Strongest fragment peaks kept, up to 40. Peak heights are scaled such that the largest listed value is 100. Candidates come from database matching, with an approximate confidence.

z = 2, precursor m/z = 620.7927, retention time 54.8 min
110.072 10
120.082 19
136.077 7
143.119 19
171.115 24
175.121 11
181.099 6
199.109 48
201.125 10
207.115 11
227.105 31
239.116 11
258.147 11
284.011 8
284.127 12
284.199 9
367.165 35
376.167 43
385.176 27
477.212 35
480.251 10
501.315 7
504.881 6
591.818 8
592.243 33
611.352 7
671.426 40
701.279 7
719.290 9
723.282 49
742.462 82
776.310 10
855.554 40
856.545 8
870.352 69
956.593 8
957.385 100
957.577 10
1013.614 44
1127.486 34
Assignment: LGLSFMDTHGY, 0.99
Modified residues: none
Formula: C56H81N13O17S
Explained intensity: 50%
Taxon: Homo sapiens
Labelled peaks: 110.07 = imm H | 120.08 = imm F | 136.08 = imm Y | 143.12 = a2 | 171.12 = b2 | 201.13 = int(LS) | 239.12 = int(TH) | 258.15 = int(GLS) | 284.20 = b3 | 376.17 = y3 | 477.21 = y4 | 592.24 = y5 | 723.28 = y6 | 870.35 = y7 | 957.39 = y8 | 1127.49 = y10

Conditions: The biological source of the sample is Homo sapiens. Fragmentation mode: HCD.